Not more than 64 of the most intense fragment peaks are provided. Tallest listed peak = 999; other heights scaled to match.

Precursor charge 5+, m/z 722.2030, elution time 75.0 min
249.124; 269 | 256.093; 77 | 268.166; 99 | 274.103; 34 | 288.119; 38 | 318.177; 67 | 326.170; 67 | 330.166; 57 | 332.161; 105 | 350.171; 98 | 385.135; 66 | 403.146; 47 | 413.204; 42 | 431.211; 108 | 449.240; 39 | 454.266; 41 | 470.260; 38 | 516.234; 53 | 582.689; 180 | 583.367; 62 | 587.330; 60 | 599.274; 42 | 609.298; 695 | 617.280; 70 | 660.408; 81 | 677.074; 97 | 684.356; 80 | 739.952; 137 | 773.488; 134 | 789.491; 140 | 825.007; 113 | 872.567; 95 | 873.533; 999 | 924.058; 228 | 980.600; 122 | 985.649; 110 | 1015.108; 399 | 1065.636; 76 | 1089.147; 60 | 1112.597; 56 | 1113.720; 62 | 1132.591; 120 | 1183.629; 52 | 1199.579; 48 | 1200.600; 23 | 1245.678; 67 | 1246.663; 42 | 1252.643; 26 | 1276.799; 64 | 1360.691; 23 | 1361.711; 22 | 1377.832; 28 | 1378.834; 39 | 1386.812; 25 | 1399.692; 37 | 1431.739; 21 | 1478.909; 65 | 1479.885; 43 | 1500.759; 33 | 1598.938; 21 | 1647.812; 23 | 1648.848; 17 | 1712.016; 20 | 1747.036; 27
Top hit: TFTVTEKPEVIDASELTPAVTTYKLVINGKTLK (0.99)
PTMs: none
Calculated monoisotopic mass: 3605.9808 Da
Share of listed intensity explained: 63%
Bonds covered: 20 of 32
Protein match: Immunoglobulin G-binding protein G (spg, P06654)
Organism: Streptococcus sp.
Peaks accounted for: 873.533 = y16++ | 249.124 = b2 | 924.058 = y17++ | 582.689 = y16+++ | 789.491 = y14++ | 739.952 = y13++ | 773.488 = y7 | 980.600 = y18++ | 1132.591 = b10 | 825.007 = y15++ | 985.649 = y9 | 431.211 = internal-TVTE | 332.161 = b3-H2O | 268.166 = internal-PAV | 350.171 = b3 | 872.567 = y8 | 660.408 = y6 | 256.093 = internal-DAS-H2O | 1245.678 = b11 | 326.170 = internal-PEV | 1478.909 = y13 | 1276.799 = y11 | 1113.720 = y10 | 330.166 = internal-VTE | 403.146 = internal-DASE | 454.266 = internal-KPEV | 1378.834 = y12 isotope | 449.240 = b4 | 470.260 = internal-PAVTT | 288.119 = internal-ASE | 274.103 = internal-DAS | 1500.759 = b14-H2O | 1377.832 = y12 | 1647.812 = b15 | 1360.691 = b12 | 1431.739 = b13

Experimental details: The sample was taken from Plasmodium falciparum 3D7. Sample details: strain: 3D7. Digestion was done with trypsin. Instrument used: Q Exactive HF-X. Fragmentation used: HCD.